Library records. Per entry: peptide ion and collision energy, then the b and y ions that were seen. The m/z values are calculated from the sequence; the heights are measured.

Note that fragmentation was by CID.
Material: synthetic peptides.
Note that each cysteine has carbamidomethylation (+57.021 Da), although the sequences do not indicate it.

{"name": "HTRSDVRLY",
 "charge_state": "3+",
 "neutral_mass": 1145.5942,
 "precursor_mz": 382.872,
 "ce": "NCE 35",
 "mzs": [120.061,182.081,198.111,226.137,239.114,241.627,275.671,295.165,299.141,333.184,376.701,395.215,426.725,451.266,454.751,482.247,483.267,505.275,550.335,597.274,665.362,696.342,752.394],
 "intensities": [0.01,0.11,0.04,0.01,0.03,0.11,0.01,0.04,0.30,0.01,0.09,0.01,0.05,0.07,0.08,0.02,0.16,1.00,0.38,0.03,0.02,0.01,0.02],
 "ion": ["b2²⁺","y1","b3²⁺","y3²⁺","b2","b4²⁺","y4²⁺","y2","b5²⁺","y5²⁺","y6²⁺","b3","b7²⁺","y3","y7²⁺","b4","b8²⁺","y8²⁺","y4","b5","y5","b6","y6"]}

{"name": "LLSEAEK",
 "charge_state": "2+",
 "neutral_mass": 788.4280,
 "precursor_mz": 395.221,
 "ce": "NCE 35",
 "mzs": [147.113,227.175,276.155,282.137,314.207,338.679,347.193,443.250,476.235,514.287,563.267,643.330,676.351],
 "intensities": [0.01,0.27,0.01,0.01,0.01,0.01,0.01,0.01,0.02,0.01,1.00,0.01,0.07],
 "ion": ["y1","b2","y2","y5²⁺","b3","y6²⁺","y3","b4","y4","b5","y5","b6","y6"]}

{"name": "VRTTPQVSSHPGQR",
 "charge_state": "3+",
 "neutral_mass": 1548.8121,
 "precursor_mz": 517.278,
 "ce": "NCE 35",
 "mzs": [152.092,175.119,179.116,229.130,256.177,278.166,297.659,303.178,341.175,342.195,357.224,360.199,384.691,391.730,434.225,435.246,457.252,458.272,478.762,498.254,547.291,555.325,594.311,597.305,624.328,647.829,681.343,683.383,688.357,725.879,768.375,782.452,867.443,869.484,956.516,995.502,1092.554,1093.575],
 "intensities": [0.01,0.03,0.02,0.03,0.03,0.03,0.06,0.01,0.04,0.11,0.01,0.05,0.12,0.09,0.08,0.08,1.00,0.33,0.06,0.02,0.18,0.01,0.17,0.03,0.03,0.06,0.18,0.32,0.08,0.02,0.30,0.14,0.06,0.08,0.15,0.01,0.01,0.02],
 "ion": ["y2²⁺","y1","b3²⁺","y4²⁺","b2","b5²⁺","y5²⁺","y2","y6²⁺","b6²⁺","b3","y3","y7²⁺","b7²⁺","y8²⁺","b8²⁺","y4","b4","b9²⁺","y9²⁺","b10²⁺","b5","y5","y11²⁺","b12²⁺","y12²⁺","y6","b6","b13²⁺","y13²⁺","y7","b7","y8","b8","b9","y9","y10","b10"]}

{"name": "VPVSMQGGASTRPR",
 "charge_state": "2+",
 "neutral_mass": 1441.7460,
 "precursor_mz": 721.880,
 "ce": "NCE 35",
 "mzs": [272.172,296.197,372.709,383.229,401.220,428.273,465.249,514.269,529.320,530.769,574.285,586.298,616.353,623.820,634.824,642.328,672.346,687.390,699.349,744.411,756.371,801.433,827.408,914.440,929.491,1015.488,1060.532,1147.564,1171.589,1246.632,1268.642,1343.685],
 "intensities": [0.29,0.07,0.02,0.10,0.03,0.05,0.06,0.09,0.07,0.06,0.37,0.05,0.15,0.10,0.09,0.26,1.00,0.07,0.18,0.09,0.05,0.34,0.04,0.03,0.19,0.01,0.07,0.16,0.46,0.07,0.05,0.01],
 "ion": ["y2","b3","y7²⁺","b4","y8²⁺","y3","y9²⁺","b5","y4","y10²⁺","y11²⁺","b12²⁺","y5","y12²⁺","b13²⁺","b6","y13²⁺","y6","b7","y7","b8","y8","b9","b10","y9","b11","y10","y11","b12","y12","b13","y13"]}

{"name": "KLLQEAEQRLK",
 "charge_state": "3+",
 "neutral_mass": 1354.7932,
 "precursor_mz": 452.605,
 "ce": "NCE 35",
 "mzs": [147.113,242.168,242.186,260.197,272.682,306.689,337.203,342.208,355.270,372.722,406.729,416.298,437.243,470.759,483.329,501.272,544.357,548.809,557.814,605.351,612.372,614.356,673.399,683.409,744.436,812.451,873.479,940.510,1001.537,1096.611],
 "intensities": [0.02,0.03,0.03,0.02,0.14,0.01,0.04,0.01,0.03,0.24,0.01,0.05,0.04,0.01,0.03,0.09,0.11,0.08,0.58,0.17,0.08,1.00,0.07,0.03,0.03,0.03,0.02,0.01,0.01,0.01],
 "ion": ["y1","b4²⁺","b2","y2","y4²⁺","b5²⁺","y5²⁺","b6²⁺","b3","y6²⁺","b7²⁺","y3","y7²⁺","b8²⁺","b4","y8²⁺","y4","b9²⁺","y9²⁺","b10²⁺","b5","y10²⁺","y5","b6","y6","b7","y7","b8","y8","b9"]}

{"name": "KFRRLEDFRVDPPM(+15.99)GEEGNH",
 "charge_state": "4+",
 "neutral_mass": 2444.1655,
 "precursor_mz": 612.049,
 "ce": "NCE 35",
 "mzs": [228.596,234.490,270.120,276.171,277.505,293.117,294.690,327.141,351.232,364.870,395.145,415.753,416.904,432.272,443.672,449.926,456.184,473.267,488.269,492.198,520.620,539.232,546.801,582.246,585.226,588.373,599.246,642.248,664.004,674.386,677.296,707.018,724.008,726.025,731.899,750.830,764.039,773.031,780.426,789.283,808.344,828.952,830.500,872.865,886.336,902.470,929.407,945.526,983.389,995.502,1007.458,1085.508,1088.534,1092.595,1098.416,1145.555,1197.484,1248.696,1347.764,1353.585,1656.897],
 "intensities": [0.01,0.01,0.01,0.01,0.01,0.01,0.01,0.01,0.01,0.01,0.01,0.01,0.01,0.01,0.01,0.01,0.01,0.03,1.00,0.03,0.01,0.01,0.01,0.01,0.01,0.01,0.01,0.01,0.01,0.01,0.01,0.01,0.01,0.01,0.09,0.01,0.07,0.01,0.01,0.01,0.01,0.01,0.01,0.01,0.01,0.01,0.01,0.01,0.11,0.01,0.01,0.01,0.01,0.01,0.01,0.01,0.01,0.01,0.01,0.01,0.01],
 "ion": ["y4²⁺","b5³⁺","y2","b2","b6³⁺","y5²⁺","b4²⁺","y3","b5²⁺","b8³⁺","y7²⁺","b6²⁺","b9³⁺","b3","y8²⁺","b10³⁺","y4","b7²⁺","b11³⁺","y9²⁺","b12³⁺","y14³⁺","b8²⁺","y15³⁺","y5","b4","y11²⁺","y6","b16³⁺","b10²⁺","y12²⁺","b17³⁺","y18³⁺","b18³⁺","b11²⁺","y13²⁺","b19³⁺","y19³⁺","b12²⁺","y7","y14²⁺","b13²⁺","b6","y15²⁺","y8","b14²⁺","y16²⁺","b7","y9","b16²⁺","y17²⁺","y18²⁺","b18²⁺","b8","y10","b19²⁺","y11","b9","b10","y12","b13"]}

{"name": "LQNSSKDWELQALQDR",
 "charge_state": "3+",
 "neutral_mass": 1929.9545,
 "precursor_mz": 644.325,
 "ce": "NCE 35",
 "mzs": [242.150,266.148,290.146,301.666,356.193,365.696,387.193,418.204,422.238,443.225,480.233,530.257,531.289,544.754,579.799,601.296,602.326,658.352,665.325,700.844,701.360,730.384,744.876,757.386,773.379,788.392,821.415,843.468,845.413,878.929,909.442,959.458,972.511,1088.501,1158.590,1201.585,1273.617,1329.643,1400.680],
 "intensities": [0.13,0.02,0.06,0.01,0.05,0.06,0.02,0.22,0.10,0.07,0.04,0.09,0.46,0.16,0.07,0.39,0.66,0.05,0.32,0.55,0.55,0.35,0.07,0.26,0.07,0.15,0.14,0.15,1.00,0.05,0.02,0.05,0.02,0.14,0.03,0.06,0.01,0.01,0.01],
 "ion": ["b2","y4²⁺","y2","y5²⁺","b3","y6²⁺","b7²⁺","y3","y7²⁺","b4","b8²⁺","b5","y4","b9²⁺","y9²⁺","b10²⁺","y5","b6","b11²⁺","b12²⁺","y11²⁺","y6","y12²⁺","b13²⁺","b7","y13²⁺","b14²⁺","y7","y14²⁺","b15²⁺","y15²⁺","b8","y8","b9","y9","b10","y10","b11","b12"]}

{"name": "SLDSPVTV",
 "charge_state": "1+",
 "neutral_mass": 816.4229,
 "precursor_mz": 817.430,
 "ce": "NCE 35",
 "mzs": [316.150,318.202,403.182,415.255,500.235,502.287,599.304,617.314,700.351,730.398],
 "intensities": [0.02,0.01,0.05,0.95,0.15,0.22,0.83,0.11,1.00,0.01],
 "ion": ["b3","y3","b4","y4","b5","y5","b6","y6","b7","y7"]}

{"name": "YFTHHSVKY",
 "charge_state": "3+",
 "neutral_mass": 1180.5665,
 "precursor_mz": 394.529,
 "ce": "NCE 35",
 "mzs": [182.081,205.126,248.642,275.126,310.176,311.139,317.171,343.656,385.701,387.172,409.245,412.187,436.225,436.706,496.277,500.754,509.759,549.246,633.336,686.305,770.394,773.337,871.442,872.405],
 "intensities": [0.04,0.01,0.01,0.01,0.03,0.18,0.13,0.05,0.06,0.01,0.04,0.01,1.00,0.35,0.07,0.19,0.92,0.02,0.08,0.01,0.01,0.01,0.01,0.01],
 "ion": ["y1","y3²⁺","y4²⁺","b4²⁺","y2","b2","y5²⁺","b5²⁺","y6²⁺","b6²⁺","y3","b3","y7²⁺","b7²⁺","y4","b8²⁺","y8²⁺","b4","y5","b5","y6","b6","y7","b7"]}

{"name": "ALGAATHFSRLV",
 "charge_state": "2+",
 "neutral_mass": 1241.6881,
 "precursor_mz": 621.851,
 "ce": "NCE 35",
 "mzs": [185.128,231.170,242.150,313.187,379.719,384.224,385.203,387.271,428.719,430.243,465.761,474.303,485.272,501.280,529.791,563.312,586.333,758.431,769.399,856.431,859.478,930.516,1001.553,1012.532,1058.574,1125.616],
 "intensities": [0.02,0.01,0.07,0.06,0.09,0.05,0.01,0.08,0.01,0.09,0.15,0.36,0.07,0.13,1.00,0.71,0.17,0.64,0.23,0.05,0.56,0.32,0.04,0.02,0.21,0.02],
 "ion": ["b2","y2","b3","b4","y6²⁺","b5","b8²⁺","y3","b9²⁺","y7²⁺","y8²⁺","y4","b6","y9²⁺","y10²⁺","b11²⁺","y11²⁺","y6","b8","b9","y7","y8","y9","b10","y10","b11"]}

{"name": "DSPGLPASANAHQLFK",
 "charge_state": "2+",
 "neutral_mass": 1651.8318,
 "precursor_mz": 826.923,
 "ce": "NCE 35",
 "mzs": [294.181,300.119,357.140,407.265,470.225,508.270,535.324,543.788,567.277,592.315,623.794,638.314,648.857,672.383,677.367,680.336,725.346,725.894,743.420,753.870,769.410,796.384,857.463,910.427,928.500,981.464,1015.532,1086.569,1118.522,1183.622,1246.581,1296.706,1353.727,1359.665,1450.780,1506.734],
 "intensities": [0.01,0.01,0.06,0.04,0.16,0.01,0.03,0.01,0.02,0.29,0.01,0.02,0.03,0.05,0.01,0.01,0.03,0.80,0.03,0.06,0.48,0.02,0.06,0.02,0.04,0.02,0.08,0.03,0.02,1.00,0.01,0.01,0.01,0.02,0.01,0.01],
 "ion": ["y2","b3","b4","y3","b5","y9²⁺","y4","y10²⁺","b6","y11²⁺","b13²⁺","b7","y12²⁺","y5","y13²⁺","b14²⁺","b8","y14²⁺","y6","b15²⁺","y15²⁺","b9","y7","b10","y8","b11","y9","y10","b12","y11","b13","y12","y13","b14","y14","b15"]}